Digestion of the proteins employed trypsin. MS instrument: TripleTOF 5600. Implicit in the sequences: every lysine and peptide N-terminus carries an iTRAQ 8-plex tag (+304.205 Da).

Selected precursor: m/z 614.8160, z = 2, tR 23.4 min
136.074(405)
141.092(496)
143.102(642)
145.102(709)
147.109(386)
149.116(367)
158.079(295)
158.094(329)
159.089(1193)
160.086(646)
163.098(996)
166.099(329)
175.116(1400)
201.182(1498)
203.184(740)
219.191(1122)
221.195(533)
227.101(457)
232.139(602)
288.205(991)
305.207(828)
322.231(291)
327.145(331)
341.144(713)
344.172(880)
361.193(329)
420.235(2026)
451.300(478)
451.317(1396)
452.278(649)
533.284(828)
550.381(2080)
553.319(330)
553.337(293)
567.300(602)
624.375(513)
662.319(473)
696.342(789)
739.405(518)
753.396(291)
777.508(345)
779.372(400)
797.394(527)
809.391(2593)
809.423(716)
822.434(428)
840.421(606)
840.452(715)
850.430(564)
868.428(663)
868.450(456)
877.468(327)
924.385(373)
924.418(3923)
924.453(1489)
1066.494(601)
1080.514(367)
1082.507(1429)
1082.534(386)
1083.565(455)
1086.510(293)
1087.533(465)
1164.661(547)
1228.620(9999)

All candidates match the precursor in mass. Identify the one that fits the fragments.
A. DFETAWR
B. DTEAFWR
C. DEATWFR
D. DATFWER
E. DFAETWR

Final answer: A, DFETAWR. Count of matched b and y ions: 10 for A, 5 for B, 3 for C, 4 for D and 7 for E.

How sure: 0.99
Peak identities:
y(1)-NH3+	158.094
imm. W	159.089
y(1)+	175.116
y(2)-NH3+	344.172
y(2)+	361.193
b(1)+	420.235
y(4)+	533.284
b(2)+	567.300
y(5)+	662.319
b(3)+	696.342
b(4)-H2O+	779.372
b(4)+	797.394
y(6)+	809.391
b(5)-H2O+	850.430
b(5)+	868.428
p+	1228.620